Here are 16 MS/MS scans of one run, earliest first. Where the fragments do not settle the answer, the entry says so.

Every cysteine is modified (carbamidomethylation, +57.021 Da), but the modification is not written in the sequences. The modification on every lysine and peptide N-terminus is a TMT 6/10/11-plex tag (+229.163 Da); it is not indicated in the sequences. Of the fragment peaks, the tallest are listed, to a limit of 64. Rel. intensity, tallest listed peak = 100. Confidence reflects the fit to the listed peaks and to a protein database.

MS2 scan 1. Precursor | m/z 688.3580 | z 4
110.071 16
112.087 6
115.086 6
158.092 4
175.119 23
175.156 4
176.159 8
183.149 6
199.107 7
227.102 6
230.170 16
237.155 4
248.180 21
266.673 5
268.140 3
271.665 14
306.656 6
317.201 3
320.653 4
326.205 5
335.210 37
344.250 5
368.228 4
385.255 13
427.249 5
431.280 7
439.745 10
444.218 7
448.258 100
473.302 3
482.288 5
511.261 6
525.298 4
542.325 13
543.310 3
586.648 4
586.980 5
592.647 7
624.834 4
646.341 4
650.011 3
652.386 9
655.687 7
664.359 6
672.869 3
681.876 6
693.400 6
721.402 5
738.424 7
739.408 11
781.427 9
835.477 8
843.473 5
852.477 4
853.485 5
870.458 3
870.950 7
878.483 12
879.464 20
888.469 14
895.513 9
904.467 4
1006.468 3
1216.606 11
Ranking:
* SRS[Phospho]PITTNHRPSPDPEQRPLR, probability 90%
Modified residues: phosphorylation on S3 | Theoretical neutral mass: 2749.3976 Da | Cleavages seen: 8 of 20 | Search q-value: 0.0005 | Taxon: Homo sapiens
Identified fragments: imm H 110.071, imm R-NH3 112.087, y1-NH3 158.092, y1 175.119, internal PE-CO 199.107, internal PE 227.102, cleaved tag 230.170, b2²⁺ 237.155, b3-H3PO4²⁺ 271.665, b1 317.201, b3²⁺ 320.653, y5²⁺ 335.210, y3-NH3 368.228, y3 385.255, y7-NH3²⁺ 439.745, y7²⁺ 448.258, b2 473.302, internal PEQR 511.261, b3-H3PO4 542.325, y11²⁺ 646.341, y5-NH3 652.386, internal PEQRPL 721.402, y6-NH3 781.427, y7-NH3 878.483, b14-H3PO4²⁺ 879.464, y7 895.513

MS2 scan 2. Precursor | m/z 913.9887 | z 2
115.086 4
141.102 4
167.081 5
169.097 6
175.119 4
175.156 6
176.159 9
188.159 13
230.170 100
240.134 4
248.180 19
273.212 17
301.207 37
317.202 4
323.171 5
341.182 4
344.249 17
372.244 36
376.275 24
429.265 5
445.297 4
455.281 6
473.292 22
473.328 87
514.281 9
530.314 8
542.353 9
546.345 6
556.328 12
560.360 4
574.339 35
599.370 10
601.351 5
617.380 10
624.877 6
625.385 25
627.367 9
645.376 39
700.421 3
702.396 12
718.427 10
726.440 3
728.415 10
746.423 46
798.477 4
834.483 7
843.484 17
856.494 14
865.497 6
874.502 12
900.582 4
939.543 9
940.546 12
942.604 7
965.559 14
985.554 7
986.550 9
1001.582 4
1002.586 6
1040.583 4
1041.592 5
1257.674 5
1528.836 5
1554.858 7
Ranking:
* AATTATPAAT[Phospho]TSPK, probability 45%
* AATTATPAATT[Phospho]SPK, probability 30%
* AATTATPAATTS[Phospho]PK, probability 20%
Positional isomers that this scan does not fully resolve.
Taxon: Homo sapiens
Identified fragments (top candidate): internal PA-CO 141.102, internal PA 169.097, cleaved tag 230.170, internal PAA 240.134, a1 273.212, b1 301.207, internal ATPA 341.182, a2 344.249, b2 372.244, y1 376.275, a3 445.297, b3-H2O 455.281, b3 473.292, y2 473.328, y3-H2O 542.353, a4 546.345, b4-H2O 556.328, y3 560.360, b4 574.339, a5 617.380, b5-H2O 627.367, b5 645.376, a6 718.427, b6-H2O 728.415, b6 746.423, b7 843.484, b9 985.554

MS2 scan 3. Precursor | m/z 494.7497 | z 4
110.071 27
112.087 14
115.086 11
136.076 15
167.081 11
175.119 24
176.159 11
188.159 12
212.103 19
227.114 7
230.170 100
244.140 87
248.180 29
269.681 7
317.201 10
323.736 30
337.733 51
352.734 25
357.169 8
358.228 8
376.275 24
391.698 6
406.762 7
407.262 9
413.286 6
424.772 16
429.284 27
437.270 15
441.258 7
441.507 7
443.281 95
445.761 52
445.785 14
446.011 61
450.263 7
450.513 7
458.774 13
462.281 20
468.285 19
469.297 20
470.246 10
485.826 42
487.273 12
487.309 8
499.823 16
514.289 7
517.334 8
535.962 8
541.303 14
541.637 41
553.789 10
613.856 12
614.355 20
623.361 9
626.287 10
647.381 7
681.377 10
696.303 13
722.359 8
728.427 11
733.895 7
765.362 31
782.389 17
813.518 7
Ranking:
* SKPNLPS[Phospho]ESRS[Phospho]R, probability 70%
* SKPNLPS[Phospho]ES[Phospho]RSR, probability 20%
* SKPNLPSES[Phospho]RS[Phospho]R, probability 5%
Positional isomers that this scan does not fully resolve.
Taxon: Homo sapiens
Identified fragments (top candidate): imm R-NH3 112.087, y1 175.119, cleaved tag 230.170, y2-H3PO4 244.140, b1 317.201, b2²⁺ 337.733, b4²⁺ 443.281, y4-H3PO4 487.273, b5²⁺ 499.823, b8-H3PO4²⁺ 647.381

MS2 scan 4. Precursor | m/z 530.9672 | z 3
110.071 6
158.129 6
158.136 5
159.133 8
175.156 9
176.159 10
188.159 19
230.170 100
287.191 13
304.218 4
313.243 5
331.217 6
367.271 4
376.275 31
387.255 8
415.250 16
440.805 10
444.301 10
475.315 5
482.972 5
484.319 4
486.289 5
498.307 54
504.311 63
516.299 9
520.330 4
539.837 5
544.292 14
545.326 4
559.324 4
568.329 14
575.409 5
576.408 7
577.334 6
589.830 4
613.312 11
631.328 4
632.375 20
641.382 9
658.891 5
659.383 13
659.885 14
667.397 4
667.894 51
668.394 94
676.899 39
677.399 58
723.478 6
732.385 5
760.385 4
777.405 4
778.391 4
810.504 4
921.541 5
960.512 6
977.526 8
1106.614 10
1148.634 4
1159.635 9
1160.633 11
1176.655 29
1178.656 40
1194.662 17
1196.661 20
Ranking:
* GQES[Phospho]FKK, probability 99%
Modified residues: phosphorylation on S4 | Theoretical neutral mass: 1589.8787 Da | Cleavages seen: 6 of 6 | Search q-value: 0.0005 | Taxon: Homo sapiens
Identified fragments: cleaved tag 230.170, b1 287.191, y2²⁺ 367.271, y1 376.275, a2 387.255, b2 415.250, y3²⁺ 440.805, y4-H3PO4²⁺ 475.315, precursor-H3PO4³⁺ 498.307, a3 516.299, y5-H3PO4²⁺ 539.837, b3 544.292, b6-H3PO4²⁺ 559.324, b4-H3PO4 613.312, b5-H3PO4 760.385

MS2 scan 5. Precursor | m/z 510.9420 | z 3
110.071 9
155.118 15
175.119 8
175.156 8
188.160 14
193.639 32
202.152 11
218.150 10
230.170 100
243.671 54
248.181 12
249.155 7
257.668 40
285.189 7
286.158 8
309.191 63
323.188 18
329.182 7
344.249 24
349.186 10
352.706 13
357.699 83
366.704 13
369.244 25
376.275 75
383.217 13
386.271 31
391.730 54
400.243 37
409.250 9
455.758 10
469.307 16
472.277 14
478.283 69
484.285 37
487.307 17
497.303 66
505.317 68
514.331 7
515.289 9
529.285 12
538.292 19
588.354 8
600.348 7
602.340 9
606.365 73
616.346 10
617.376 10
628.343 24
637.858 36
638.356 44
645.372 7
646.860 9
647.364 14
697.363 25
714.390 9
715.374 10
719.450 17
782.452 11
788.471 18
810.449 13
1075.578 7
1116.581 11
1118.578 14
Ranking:
* RQMS[Phospho]LTEK, probability 99%
Modified residues: phosphorylation on S4 | Theoretical neutral mass: 1529.8043 Da | Cleavages seen: 7 of 7 | Taxon: Homo sapiens
Identified fragments: b1²⁺ 193.639, cleaved tag 230.170, b2-NH3²⁺ 249.155, b2²⁺ 257.668, b3²⁺ 323.188, b4-H3PO4²⁺ 357.699, y1 376.275, b1 386.271, precursor-H3PO4³⁺ 478.283, y2-H2O 487.307, b2-NH3 497.303, y2 505.317, b2 514.331, b7-H3PO4²⁺ 529.285, y3-H2O 588.354, y3 606.365, a3 617.376, b3-NH3 628.343, b3 645.372, b4-H3PO4 714.390, y4 719.450, y5-H3PO4 788.471

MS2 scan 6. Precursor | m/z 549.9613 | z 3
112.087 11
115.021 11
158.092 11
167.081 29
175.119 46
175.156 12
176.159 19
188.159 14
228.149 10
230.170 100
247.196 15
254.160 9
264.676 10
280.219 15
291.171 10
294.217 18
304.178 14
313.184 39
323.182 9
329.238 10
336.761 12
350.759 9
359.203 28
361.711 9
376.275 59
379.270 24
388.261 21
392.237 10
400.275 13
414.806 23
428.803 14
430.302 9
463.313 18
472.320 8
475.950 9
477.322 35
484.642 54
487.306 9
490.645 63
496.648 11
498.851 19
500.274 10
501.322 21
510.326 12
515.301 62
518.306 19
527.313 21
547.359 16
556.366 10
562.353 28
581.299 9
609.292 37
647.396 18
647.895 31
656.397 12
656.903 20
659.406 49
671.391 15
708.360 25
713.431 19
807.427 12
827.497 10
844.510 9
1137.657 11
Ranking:
* KLGVS[Phospho]VS[Phospho]PSR, probability 80%
* KLGVSVS[Phospho]PS[Phospho]R, probability 10%
Positional isomers that this scan does not fully resolve.
Taxon: Homo sapiens
Identified fragments (top candidate): imm R-NH3 112.087, y1-NH3 158.092, y1 175.119, cleaved tag 230.170, b1²⁺ 294.217, b2²⁺ 350.759, y3 359.203, b3²⁺ 379.270, b4²⁺ 428.803, b5-H3PO4²⁺ 463.313

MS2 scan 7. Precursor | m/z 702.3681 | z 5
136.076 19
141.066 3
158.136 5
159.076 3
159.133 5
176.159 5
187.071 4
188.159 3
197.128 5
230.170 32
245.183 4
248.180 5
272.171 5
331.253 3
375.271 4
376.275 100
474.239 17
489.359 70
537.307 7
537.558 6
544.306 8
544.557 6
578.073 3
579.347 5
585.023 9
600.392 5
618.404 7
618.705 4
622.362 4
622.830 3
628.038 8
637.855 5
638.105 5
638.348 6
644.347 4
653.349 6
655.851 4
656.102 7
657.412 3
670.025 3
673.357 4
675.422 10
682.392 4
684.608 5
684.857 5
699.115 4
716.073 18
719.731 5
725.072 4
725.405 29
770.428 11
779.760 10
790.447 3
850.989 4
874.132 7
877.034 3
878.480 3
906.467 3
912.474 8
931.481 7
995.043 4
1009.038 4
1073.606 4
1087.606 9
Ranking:
* EDKPKPVRDEYEYVS[Phospho]DDGELK, probability 65%
* EDKPKPVRDEYEY[Phospho]VSDDGELK, probability 30%
Positional isomers that this scan does not fully resolve.
Taxon: Homo sapiens
Identified fragments (top candidate): imm Y 136.076, internal GE-CO 159.076, internal GE 187.071, internal PV 197.128, cleaved tag 230.170, y2²⁺ 245.183, y1 376.275, b2 474.239, y2 489.359, b9³⁺ 585.023, y3-H2O 600.392, y3 618.404, b10³⁺ 628.038, y4-H2O 657.412, y4 675.422, b11³⁺ 682.392, b12³⁺ 725.405, b13³⁺ 779.760, y5 790.447, b9²⁺ 877.034, b12²⁺ 1087.606

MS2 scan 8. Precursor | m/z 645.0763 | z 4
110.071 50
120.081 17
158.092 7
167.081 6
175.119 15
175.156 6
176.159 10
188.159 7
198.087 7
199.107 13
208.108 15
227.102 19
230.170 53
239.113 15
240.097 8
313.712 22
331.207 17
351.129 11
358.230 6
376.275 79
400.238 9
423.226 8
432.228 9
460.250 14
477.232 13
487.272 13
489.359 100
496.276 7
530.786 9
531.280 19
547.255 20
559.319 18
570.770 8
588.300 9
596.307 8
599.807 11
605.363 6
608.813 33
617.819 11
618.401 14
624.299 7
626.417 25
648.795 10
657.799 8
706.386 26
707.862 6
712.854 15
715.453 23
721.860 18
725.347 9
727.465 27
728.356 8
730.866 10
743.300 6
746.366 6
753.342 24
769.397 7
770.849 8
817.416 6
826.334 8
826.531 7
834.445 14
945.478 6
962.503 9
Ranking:
* SDDSKS[Phospho]SS[Phospho]PELVTHLK, probability 45%
* SDDS[Phospho]KSSS[Phospho]PELVTHLK, probability 25%
* SDDSKS[Phospho]S[Phospho]SPELVTHLK, probability 15%
* SDDSKSS[Phospho]S[Phospho]PELVTHLK, probability 5%
Positional isomers that this scan does not fully resolve.
Taxon: Homo sapiens
Identified fragments (top candidate): imm H 110.071, cleaved tag 230.170, y3²⁺ 313.712, y1 376.275, b2 432.228, b5-H2O²⁺ 487.272, y2 489.359, b5²⁺ 496.276, b6-H3PO4²⁺ 530.786, b3 547.255, b6-H2O²⁺ 570.770, y3 626.417, b8-H3PO4²⁺ 657.799, y4 727.465, b10-H3PO4²⁺ 770.849, y5 826.531

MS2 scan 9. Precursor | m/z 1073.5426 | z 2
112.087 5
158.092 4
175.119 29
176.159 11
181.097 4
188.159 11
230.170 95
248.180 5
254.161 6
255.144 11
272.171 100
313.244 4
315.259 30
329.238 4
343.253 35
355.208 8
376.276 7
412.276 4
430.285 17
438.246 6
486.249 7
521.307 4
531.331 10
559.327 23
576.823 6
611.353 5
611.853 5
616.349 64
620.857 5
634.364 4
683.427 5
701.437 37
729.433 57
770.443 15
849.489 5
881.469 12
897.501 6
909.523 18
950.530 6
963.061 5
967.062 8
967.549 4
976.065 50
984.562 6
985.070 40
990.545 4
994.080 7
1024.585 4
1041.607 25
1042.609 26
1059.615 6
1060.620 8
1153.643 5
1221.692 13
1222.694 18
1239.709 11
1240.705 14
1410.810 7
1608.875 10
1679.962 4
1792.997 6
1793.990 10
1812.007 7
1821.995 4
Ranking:
* ISEGLPT[Phospho]PTKMT[Phospho]PR, probability 98%
Modified residues: phosphorylation on T7 and phosphorylation on T12 | Theoretical neutral mass: 2145.0712 Da | Cleavages seen: 7 of 13 | Taxon: Homo sapiens
Identified fragments: imm R-NH3 112.087, y1-NH3 158.092, y1 175.119, cleaved tag 230.170, y2-H2O 254.161, y2-NH3 255.144, y2 272.171, a1 315.259, b1 343.253, y3-H3PO4 355.208, b2-H2O 412.276, b2 430.285, y4-H3PO4 486.249, y7-H3PO4²⁺ 521.307, a3 531.331, b3 559.327, b4 616.349, a5 701.437, b5 729.433, b7-H3PO4 909.523, y7-H3PO4 1041.607, y7-H3PO4 M+1 1042.609

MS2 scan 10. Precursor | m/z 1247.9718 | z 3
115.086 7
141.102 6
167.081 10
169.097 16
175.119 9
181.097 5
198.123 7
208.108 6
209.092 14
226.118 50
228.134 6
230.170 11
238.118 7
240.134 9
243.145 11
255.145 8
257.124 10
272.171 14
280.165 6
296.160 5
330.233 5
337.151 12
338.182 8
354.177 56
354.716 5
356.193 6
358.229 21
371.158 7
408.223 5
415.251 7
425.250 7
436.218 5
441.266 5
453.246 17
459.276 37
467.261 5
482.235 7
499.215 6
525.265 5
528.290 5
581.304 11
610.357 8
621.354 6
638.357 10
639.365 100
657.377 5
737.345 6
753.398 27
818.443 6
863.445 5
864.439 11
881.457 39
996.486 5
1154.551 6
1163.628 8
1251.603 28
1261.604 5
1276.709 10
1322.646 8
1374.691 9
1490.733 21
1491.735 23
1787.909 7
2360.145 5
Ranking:
* QTPT[Phospho]PPTTQLPQQVQPSLPAAPSADQPQQQPR, probability 75%
* QTPTPPT[Phospho]TQLPQQVQPSLPAAPSADQPQQQPR, probability 10%
Positional isomers that this scan does not fully resolve.
Taxon: Homo sapiens
Identified fragments (top candidate): internal PA-CO 141.102, internal PA 169.097, y1 175.119, internal PQ-CO 198.123, internal PQ 226.118, internal QV 228.134, cleaved tag 230.170, internal PAA 240.134, y2-NH3 255.145, internal QQ 257.124, y2 272.171, internal PPT 296.160, a1 330.233, internal PQQ 354.177, internal QQV 356.193, b1 358.229, internal PSAD 371.158, b2-H2O 441.266, internal PQQV 453.246, b2 459.276, internal QLPQ 467.261, internal QPQQ 482.235, internal PSADQ 499.215, y9-H2O²⁺ 525.265, y4 528.290, internal PQQVQ 581.304, b4-H3PO4 639.365, b4 737.345, y6 753.398, y7-NH3 864.439, y7 881.457, y8 996.486, y10 1154.551, b9-H3PO4 1163.628, y11 1251.603, b9 1261.604, b10-H3PO4 1276.709, y12 1322.646, b10 1374.691, y14 1490.733, y14 M+1 1491.735, y17 1787.909

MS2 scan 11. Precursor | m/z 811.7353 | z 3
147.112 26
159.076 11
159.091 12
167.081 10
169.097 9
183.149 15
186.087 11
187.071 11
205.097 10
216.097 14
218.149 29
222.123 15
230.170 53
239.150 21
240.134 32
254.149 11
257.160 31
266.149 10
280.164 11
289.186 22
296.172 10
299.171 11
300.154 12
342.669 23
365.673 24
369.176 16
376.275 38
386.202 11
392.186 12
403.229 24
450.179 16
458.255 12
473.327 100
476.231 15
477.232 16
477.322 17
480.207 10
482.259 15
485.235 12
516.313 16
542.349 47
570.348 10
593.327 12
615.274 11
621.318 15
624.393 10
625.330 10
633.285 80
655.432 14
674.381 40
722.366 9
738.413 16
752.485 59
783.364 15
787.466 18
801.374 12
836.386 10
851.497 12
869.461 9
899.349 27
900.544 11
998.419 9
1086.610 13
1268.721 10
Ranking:
* SCSS[Phospho]PAVSAVSQLPLS[Phospho]PK, probability 85%
* SCS[Phospho]SPAVSAVSQLPLS[Phospho]PK, probability 10%
Positional isomers that this scan does not fully resolve.
Modified residues: phosphorylation on S4 and phosphorylation on S16 | Theoretical neutral mass: 2432.1829 Da | Cleavages seen: 5 of 17 | Taxon: Homo sapiens
Identified fragments (top candidate): cleaved tag 230.170, y1 376.275, internal AVSQ 386.202, y2 473.327, b2 477.232, y3-H3PO4 542.349, b4-H3PO4 633.285, y4-H3PO4 655.432, y5-H3PO4 752.485, b6-H3PO4 801.374, b6 899.349, b7 998.419

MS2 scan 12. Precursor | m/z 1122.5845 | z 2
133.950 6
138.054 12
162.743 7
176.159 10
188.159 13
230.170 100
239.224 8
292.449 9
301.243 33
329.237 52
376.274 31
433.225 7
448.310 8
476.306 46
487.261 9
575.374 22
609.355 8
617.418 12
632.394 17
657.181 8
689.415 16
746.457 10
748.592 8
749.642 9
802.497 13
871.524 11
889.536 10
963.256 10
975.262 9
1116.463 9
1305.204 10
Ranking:
* VFVGGLSPDT[Phospho]SEEQIK, probability 40%
* VFVGGLSPDTS[Phospho]EEQIK, probability 30%
* VFVGGLS[Phospho]PDTSEEQIK, probability 25%
Positional isomers that this scan does not fully resolve.
Taxon: Homo sapiens
Identified fragments (top candidate): cleaved tag 230.170, a1 301.243, b1 329.237, y1 376.274, a2 448.310, b2 476.306, b3 575.374, y3 617.418, b4 632.394, b5 689.415, y4 746.457, b6 802.497, b7-H2O 871.524, b7 889.536

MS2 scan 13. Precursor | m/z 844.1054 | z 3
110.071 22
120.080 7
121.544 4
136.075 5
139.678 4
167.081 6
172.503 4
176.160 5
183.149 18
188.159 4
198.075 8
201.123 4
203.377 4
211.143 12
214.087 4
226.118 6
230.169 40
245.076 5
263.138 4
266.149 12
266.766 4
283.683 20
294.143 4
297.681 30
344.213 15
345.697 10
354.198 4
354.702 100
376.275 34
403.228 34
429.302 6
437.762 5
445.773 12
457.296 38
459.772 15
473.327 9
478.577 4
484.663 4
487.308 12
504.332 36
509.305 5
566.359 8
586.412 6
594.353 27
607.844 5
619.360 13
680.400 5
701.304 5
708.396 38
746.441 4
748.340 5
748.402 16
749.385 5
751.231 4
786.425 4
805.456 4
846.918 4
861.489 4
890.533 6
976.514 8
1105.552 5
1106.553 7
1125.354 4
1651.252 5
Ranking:
* NLHNPIVQS[Phospho]LEDLEDQK, probability 99%
Modified residues: phosphorylation on S9 | Theoretical neutral mass: 2529.2882 Da | Cleavages seen: 14 of 16 | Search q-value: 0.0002 | Taxon: Homo sapiens
Identified fragments: imm H 110.071, internal PI-CO 183.149, internal PI 211.143, cleaved tag 230.169, internal ED 245.076, b3²⁺ 297.681, b1 344.213, b4-H2O²⁺ 345.697, b4²⁺ 354.702, y1 376.275, b5²⁺ 403.228, a2 429.302, b2 457.296, b6²⁺ 459.772, y2-NH3 487.308, y2 504.332, b7²⁺ 509.305, a3 566.359, b3 594.353, b9-H3PO4²⁺ 607.844, y3 619.360, a4 680.400, b4 708.396, y10-H2O²⁺ 748.340, y4 748.402, b12-H3PO4²⁺ 786.425, b5 805.456, y5 861.489, y6 976.514, y7 1105.552, y7 M+1 1106.553

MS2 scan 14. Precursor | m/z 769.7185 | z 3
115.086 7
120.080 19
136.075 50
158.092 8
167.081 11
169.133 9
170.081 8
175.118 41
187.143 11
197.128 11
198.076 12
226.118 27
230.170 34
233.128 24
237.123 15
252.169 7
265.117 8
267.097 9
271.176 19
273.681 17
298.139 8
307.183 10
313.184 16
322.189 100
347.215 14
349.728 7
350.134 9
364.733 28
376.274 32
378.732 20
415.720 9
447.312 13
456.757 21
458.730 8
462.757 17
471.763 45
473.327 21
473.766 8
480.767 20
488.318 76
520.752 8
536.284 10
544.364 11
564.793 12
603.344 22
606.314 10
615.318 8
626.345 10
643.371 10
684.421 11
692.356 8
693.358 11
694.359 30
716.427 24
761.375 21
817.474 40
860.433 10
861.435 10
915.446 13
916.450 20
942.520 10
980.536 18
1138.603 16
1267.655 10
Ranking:
* RTSS[Phospho]IADEGTYTLDSILR, probability 80%
* RTS[Phospho]SIADEGTYTLDSILR, probability 15%
* RT[Phospho]SSIADEGTYTLDSILR, probability 5%
Positional isomers that this scan does not fully resolve.
Taxon: Homo sapiens
Identified fragments (top candidate): imm Y 136.075, y1-NH3 158.092, y1 175.118, cleaved tag 230.170, internal TY-CO 237.123, internal TY 265.117, y2-NH3 271.176, b4-H3PO4²⁺ 322.189, b5-H3PO4²⁺ 378.732, b7-H3PO4²⁺ 471.763, y4 488.318, b7²⁺ 520.752, b8-H3PO4²⁺ 536.284, b9-H3PO4²⁺ 564.793, y5 603.344, b10-H3PO4²⁺ 615.318, b4-H3PO4 643.371, y6 716.427, y7 817.474, b14-H3PO4²⁺ 861.435, b7-H3PO4 942.520, y8 980.536, y10 1138.603, y11 1267.655

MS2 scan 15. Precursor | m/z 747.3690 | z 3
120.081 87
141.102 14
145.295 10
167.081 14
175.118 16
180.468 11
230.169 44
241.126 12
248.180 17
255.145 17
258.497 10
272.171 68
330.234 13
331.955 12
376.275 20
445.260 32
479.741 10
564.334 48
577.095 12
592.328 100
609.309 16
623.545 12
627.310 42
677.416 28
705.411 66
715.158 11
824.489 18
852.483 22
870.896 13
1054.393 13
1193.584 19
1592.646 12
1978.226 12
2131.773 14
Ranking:
* GASFLFPPAESLS[Phospho]PEEPR, probability 75%
* GASFLFPPAES[Phospho]LSPEEPR, probability 15%
Positional isomers that this scan does not fully resolve.
Taxon: Homo sapiens
Identified fragments (top candidate): imm F 120.081, y1 175.118, cleaved tag 230.169, y2-NH3 255.145, y2 272.171, a2 330.234, b3 445.260, a4 564.334, b4 592.328, y5 627.310, a5 677.416, b5 705.411, a6 824.489, b6 852.483, y11-H3PO4 1193.584

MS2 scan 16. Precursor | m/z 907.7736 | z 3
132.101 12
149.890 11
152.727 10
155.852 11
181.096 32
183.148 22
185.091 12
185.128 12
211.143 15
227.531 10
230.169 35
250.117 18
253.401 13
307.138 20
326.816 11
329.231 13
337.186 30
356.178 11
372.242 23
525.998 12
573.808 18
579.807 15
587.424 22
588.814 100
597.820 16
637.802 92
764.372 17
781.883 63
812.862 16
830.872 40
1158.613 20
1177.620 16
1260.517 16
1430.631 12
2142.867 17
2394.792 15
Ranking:
* KSS[Phospho]SSSGDPSSDPLGS[Phospho]PTLLAL, probability 15%
* KS[Phospho]SSSSGDPSSDPLGS[Phospho]PTLLAL, probability 10%
Positional isomers that this scan does not fully resolve.
Identified fragments (top candidate): y1 132.101, internal PL-CO 183.148, internal PS 185.091, y2-H2O 185.128, internal PL 211.143, cleaved tag 230.169, b3-H3PO4²⁺ 372.242, b1 587.424, b8-H3PO4²⁺ 588.814, b8²⁺ 637.802, b11-H2O²⁺ 764.372, b12-H3PO4²⁺ 781.883, b12²⁺ 830.872

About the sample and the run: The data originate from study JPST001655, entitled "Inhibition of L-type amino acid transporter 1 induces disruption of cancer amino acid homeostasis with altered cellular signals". The material is from Homo sapiens. Conditions of this sample: material: biliary tract cancer cells; strain: KKU-213; time: 30 min; extract: Fe(III)-IMAC phosphopeptide enrichment. Enzyme: trypsin. Recorded on Q Exactive.